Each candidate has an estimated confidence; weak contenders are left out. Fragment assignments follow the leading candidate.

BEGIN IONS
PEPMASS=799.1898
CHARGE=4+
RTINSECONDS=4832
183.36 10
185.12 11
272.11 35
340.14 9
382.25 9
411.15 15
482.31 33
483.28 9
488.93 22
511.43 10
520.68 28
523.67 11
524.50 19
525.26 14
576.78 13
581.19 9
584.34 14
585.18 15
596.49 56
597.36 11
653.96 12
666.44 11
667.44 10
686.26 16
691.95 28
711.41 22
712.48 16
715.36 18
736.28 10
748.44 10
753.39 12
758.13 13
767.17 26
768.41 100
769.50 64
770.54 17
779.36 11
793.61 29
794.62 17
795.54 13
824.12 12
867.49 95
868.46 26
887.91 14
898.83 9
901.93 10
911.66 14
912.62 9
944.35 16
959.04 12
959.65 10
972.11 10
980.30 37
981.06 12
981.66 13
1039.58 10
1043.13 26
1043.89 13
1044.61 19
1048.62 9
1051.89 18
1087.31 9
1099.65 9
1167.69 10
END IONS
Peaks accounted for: nothing assigned
Top candidate: unknown
Measured neutral mass: 3192.730 Da

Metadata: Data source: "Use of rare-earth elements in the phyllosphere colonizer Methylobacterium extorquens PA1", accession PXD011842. The specimen is from Methylorubrum extorquens PA1. Protease: trypsin. Fragmentation was carried out by HCD, with Orbitrap Fusion as the instrument. Fragment masses are of low resolution, good to about 0.5 m/z.